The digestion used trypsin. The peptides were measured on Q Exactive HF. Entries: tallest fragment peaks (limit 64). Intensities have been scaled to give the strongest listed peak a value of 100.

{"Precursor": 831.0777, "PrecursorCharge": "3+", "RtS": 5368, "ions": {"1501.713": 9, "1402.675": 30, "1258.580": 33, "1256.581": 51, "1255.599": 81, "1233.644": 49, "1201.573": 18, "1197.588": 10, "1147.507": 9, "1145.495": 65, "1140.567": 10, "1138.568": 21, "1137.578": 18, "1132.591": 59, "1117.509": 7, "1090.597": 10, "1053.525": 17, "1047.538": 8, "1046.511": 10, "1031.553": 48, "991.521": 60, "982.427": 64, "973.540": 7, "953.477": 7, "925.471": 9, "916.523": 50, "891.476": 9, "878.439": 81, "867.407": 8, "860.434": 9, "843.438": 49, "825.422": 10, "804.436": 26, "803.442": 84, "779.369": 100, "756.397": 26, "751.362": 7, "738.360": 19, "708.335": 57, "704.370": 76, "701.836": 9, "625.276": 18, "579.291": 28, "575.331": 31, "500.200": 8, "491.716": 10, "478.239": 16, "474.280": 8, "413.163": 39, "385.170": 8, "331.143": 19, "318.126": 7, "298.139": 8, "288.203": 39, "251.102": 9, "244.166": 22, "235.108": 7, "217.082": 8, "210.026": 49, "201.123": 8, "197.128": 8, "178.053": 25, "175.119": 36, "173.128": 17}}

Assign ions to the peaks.
y1 +R (175.119); y2 +L (288.203); y3 +W (474.280); y4 +T (575.331); y5 +E (704.370); y6 +V (803.442); y7 +L (916.523); y8 +D (1031.553); y9 +T (1132.591); y10 +T (1233.644); b6 (625.276); b7 +L (738.360); b8 +E (867.407); b9 +D (982.427); b9++ (491.716); b10 +Y (1145.495); b11 +L (1258.580); y15-NH3++ (925.471); int(TD) (217.082)

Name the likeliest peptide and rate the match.
MGDHLALEDYLTTDLVETWLR (firm, 99%)